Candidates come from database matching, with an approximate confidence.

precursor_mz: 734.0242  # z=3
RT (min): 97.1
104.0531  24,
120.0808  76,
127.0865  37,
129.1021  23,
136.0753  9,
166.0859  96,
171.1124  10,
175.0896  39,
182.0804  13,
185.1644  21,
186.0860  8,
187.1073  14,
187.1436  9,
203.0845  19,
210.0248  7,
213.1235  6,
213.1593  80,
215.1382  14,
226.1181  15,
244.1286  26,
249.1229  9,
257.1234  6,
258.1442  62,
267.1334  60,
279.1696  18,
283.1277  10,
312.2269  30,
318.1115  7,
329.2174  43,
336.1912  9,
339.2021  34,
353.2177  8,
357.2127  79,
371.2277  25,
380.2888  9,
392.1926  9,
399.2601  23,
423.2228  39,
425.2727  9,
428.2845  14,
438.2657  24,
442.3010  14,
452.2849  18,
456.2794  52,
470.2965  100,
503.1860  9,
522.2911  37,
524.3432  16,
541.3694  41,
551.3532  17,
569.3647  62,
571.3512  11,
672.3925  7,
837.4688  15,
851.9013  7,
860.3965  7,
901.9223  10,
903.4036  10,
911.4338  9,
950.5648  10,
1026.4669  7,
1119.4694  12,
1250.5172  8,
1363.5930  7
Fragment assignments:
mz,ion
104.05,imm M
120.08,imm F
166.09,y1
175.09,a2
203.08,b2
249.12,y2-H2O
267.13,y2
318.11,b3
357.21,int(IDK)
470.30,int(IDKL)
503.19,b5
837.47,y7
860.40,b16 2+
901.92,b17-H2O 2+
903.40,b9
1119.47,b11
1250.52,b12
1363.59,b13
Top candidate: AMDNASKNASEMIDKLTLTF
Confidence: near certain, 99%
PTMs: none
Precursor error: -2.0 ppm
Cleavages seen: 10 of 19
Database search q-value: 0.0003
Source protein: ATP synthase F(1) complex subunit gamma, mitochondrial (ATP5F1C, P36542)
Precursor neutral mass: 2199.051 Da
Order not fixed by the main ion series: A1-M2, N4-A5, S6-A9, S10-E11, D14-L16, T17-L18

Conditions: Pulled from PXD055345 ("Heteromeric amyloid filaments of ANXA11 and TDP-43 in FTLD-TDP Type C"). Species sampled: Homo sapiens. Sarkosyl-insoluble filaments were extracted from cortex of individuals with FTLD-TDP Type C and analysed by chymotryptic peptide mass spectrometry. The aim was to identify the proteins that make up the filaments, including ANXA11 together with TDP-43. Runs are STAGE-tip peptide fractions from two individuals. Conditions of this sample: material: prefrontal cortex, sarkosyl-insoluble filament extract; clinical group: FTLD-TDP type C; extract: sarkosyl-insoluble, chymotrypsin digest; fraction: 2. Enzyme: chymotrypsin. Instrument: Q Exactive Plus, HCD.